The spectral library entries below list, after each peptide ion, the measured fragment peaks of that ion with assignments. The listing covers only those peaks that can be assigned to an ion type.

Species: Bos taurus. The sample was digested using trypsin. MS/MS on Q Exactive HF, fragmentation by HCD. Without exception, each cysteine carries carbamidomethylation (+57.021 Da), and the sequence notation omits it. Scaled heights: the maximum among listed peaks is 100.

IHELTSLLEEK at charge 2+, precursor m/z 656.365
110.071	100	imm(H)
129.103	55	y1-H2O+
147.113	57	y1+
223.157	26	a2+
251.151	97	b2+
258.145	41	y2-H2O+
276.155	32	y2+
380.197	33	b3+
599.820	74	y10++
718.398	25	y6+
819.449	26	y7+
932.539	33	y8+
1061.569	81	y9+
Certainty: 99%